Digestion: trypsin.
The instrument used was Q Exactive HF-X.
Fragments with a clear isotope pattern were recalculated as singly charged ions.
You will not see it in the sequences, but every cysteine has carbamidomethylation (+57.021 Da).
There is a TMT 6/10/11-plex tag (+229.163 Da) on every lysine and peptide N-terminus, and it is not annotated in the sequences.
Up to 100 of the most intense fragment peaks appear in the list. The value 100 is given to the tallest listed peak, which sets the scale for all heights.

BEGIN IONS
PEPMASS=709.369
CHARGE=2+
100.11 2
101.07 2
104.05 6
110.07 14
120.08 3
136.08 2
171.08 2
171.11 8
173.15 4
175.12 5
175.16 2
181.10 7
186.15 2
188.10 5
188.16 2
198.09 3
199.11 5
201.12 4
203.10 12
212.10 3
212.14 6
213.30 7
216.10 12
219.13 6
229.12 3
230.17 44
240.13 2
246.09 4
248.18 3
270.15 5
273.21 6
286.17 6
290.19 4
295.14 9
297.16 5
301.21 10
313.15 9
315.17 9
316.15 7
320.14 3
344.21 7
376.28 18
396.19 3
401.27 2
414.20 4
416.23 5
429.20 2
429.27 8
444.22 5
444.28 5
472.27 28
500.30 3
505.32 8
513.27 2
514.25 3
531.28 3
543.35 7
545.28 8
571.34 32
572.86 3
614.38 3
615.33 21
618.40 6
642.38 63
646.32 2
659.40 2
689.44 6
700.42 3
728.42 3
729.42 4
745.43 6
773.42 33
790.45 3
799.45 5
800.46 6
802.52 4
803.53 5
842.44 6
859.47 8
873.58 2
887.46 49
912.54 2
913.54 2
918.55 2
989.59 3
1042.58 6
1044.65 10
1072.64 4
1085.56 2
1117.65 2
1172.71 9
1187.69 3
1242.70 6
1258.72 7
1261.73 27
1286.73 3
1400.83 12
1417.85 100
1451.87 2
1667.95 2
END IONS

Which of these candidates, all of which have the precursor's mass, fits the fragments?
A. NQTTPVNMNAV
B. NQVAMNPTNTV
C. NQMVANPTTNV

B, which is NQVAMNPTNTV. Matched ions (b and y): 2 for A, 9 for B and 6 for C.

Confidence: 99%
Assigned peaks:
- 219.13: y2
- 531.28: y5
- 344.21: b1
- 472.27: b2
- 571.34: b3
- 642.38: b4
- 773.42: b5
- 887.46: b6
- 1085.56: b8
- 201.12: y2-18
- 315.17: y3-18
- 316.15: y3-17
- 513.27: y5-18
- 514.25: y5-17
- 444.28: a2
- 543.35: a3
- 614.38: a4
- 745.43: a5
- 859.47: a6
- 295.14: internal NPT-18
- 313.15: internal NPT
- 414.20: internal PTNT
- 101.07: imm(Q)
- 104.05: imm(M)
- 230.17: intact tag